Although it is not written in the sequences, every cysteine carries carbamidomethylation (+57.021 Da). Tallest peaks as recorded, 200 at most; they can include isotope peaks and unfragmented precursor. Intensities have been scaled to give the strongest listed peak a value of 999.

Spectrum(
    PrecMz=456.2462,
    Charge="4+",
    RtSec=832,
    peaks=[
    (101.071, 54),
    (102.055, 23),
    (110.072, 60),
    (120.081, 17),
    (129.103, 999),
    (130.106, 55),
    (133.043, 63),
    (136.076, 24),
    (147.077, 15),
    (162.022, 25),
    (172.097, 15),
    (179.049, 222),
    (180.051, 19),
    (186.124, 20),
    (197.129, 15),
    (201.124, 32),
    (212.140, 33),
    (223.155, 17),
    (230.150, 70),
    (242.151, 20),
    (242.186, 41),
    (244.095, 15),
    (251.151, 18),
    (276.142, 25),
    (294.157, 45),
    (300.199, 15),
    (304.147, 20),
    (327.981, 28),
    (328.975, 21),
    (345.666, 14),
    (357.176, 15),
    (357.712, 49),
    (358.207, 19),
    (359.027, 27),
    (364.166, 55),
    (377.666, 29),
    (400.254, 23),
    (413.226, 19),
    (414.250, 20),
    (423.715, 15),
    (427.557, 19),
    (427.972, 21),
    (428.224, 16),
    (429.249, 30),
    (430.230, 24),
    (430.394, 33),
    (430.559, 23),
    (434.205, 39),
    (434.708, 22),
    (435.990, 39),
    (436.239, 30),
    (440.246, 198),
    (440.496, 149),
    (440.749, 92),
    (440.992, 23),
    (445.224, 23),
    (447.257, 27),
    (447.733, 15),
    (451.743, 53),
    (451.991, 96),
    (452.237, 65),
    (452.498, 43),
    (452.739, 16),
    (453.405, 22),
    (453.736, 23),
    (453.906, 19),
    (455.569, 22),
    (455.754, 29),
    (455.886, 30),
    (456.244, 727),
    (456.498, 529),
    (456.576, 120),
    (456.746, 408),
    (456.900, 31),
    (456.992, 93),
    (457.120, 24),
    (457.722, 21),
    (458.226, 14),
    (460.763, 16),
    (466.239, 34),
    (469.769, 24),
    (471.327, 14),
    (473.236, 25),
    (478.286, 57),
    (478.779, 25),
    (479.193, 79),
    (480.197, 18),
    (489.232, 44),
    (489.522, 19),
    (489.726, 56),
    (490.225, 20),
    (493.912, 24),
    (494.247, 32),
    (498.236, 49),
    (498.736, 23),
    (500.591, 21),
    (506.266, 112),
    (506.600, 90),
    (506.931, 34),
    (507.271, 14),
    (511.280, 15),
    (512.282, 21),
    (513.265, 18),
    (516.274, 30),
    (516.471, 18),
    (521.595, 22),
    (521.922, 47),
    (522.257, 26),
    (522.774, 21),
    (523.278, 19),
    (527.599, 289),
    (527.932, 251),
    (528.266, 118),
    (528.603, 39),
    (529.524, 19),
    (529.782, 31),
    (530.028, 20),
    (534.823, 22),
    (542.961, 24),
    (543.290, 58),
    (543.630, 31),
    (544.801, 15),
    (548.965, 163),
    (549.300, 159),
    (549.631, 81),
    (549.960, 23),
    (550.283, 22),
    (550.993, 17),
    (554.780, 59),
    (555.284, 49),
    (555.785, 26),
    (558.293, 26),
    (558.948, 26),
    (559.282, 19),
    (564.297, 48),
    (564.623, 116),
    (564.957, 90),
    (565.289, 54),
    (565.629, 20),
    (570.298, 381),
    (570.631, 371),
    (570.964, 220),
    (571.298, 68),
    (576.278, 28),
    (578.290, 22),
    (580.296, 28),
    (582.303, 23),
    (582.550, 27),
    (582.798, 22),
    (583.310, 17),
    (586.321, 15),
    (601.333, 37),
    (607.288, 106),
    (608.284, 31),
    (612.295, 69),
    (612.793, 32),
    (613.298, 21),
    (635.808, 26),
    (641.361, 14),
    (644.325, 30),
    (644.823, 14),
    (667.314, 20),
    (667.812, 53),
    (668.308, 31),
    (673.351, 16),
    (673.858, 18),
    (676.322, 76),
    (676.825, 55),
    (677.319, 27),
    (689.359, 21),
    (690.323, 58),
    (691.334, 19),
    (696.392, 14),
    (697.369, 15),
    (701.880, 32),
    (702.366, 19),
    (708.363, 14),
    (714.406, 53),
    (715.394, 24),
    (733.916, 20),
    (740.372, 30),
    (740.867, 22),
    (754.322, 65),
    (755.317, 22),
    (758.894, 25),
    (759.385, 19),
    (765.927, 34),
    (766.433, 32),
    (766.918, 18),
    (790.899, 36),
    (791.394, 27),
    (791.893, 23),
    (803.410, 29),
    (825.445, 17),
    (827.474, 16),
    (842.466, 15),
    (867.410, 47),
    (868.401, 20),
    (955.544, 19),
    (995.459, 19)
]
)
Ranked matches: {"IKTKQDIQIM[Oxidation]KDGKC": "high"}
Mods: oxidation on M10
Elemental formula: C76H136N22O25S2
Theoretical neutral mass: 1820.9488 Da
Precursor error: +3.8 ppm
Cleavages seen: 13 of 14
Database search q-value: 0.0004
Source protein: Serine protease inhibitor Kazal-type 4 (SPINK4, O60575)
Protein positions: 72-86
Identified fragments: 456.24 (p^4), 456.50 (p^4 13C), 456.75 (p^4 13C2), 570.30 (y14^3), 570.63 (y14^3 13C), 527.60 (y13^3), 527.93 (y13^3 13C), 179.05 (y1), 570.96 (y14^3 13C2), 440.25 (p-64^4), 440.50 (p-64^4 13C), 528.27 (y13^3 13C2), 607.29 (y5), 451.99 (p-17^4), 440.75 (p-64^4 13C2), 479.19 (y4), 676.32 (y11^2), 612.30 (y10^2), 571.30 (y14^3 13C3), 754.32 (y6), 133.04 (C(cam) immonium), 554.78 (y9^2), 690.32 (y6-64), 478.29 (b8^2), 489.73 (y8-17^2), 364.17 (y3), 676.83 (y11^2 13C), 101.07 (Q immonium), 451.74 (p-18^4), 667.81 (y11-17^2), 714.41 (b6), 555.28 (y9^2 13C), 357.71 (b6^2), 498.24 (y8^2), 867.41 (y7), 489.23 (y8-18^2), 242.19 (b2), 528.60 (y13^3 13C3), 434.21 (y7^2), 790.90 (y13^2), 466.24 (y8-64^2), 612.79 (y10^2 13C), 494.25 (y12^3 13C), 644.33 (y11-64^2), 740.37 (y12^2), 429.25 (int KDGK), 377.67 (y6^2), 803.41 (y7-64), 580.30 (y10-64^2), 791.39 (y13^2 13C), 555.79 (y9^2 13C2), 758.89 (y13-64^2), 473.24 (int TKQD), 493.91 (y12^3), 469.77 (b8-17^2), 498.74 (y8^2 13C), 791.89 (y13^2 13C2), 534.82 (b9^2), 434.71 (y7^2 13C), 740.87 (y12^2 13C), 427.97 (y14^4), 613.30 (y10^2 13C2), 490.23 (y8-17^2 13C), 667.31 (y11-18^2), 304.15 (y5^2), 414.25 (b7^2), 180.05 (y1 13C), 995.46 (y8), 955.54 (b8), 358.21 (int TKQ), 480.20 (y4 13C), 428.22 (y14^4 13C), 300.20 (b5^2), 357.18 (int QDI), 345.67 (y6-64^2), 471.33 (b4), 644.82 (y11-64^2 13C)

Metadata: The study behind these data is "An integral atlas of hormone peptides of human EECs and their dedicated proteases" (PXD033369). Derived from Homo sapiens. The sample: genotype: wild type. Enzyme: none (no digestion step). Spectrometer: Orbitrap Exploris 480.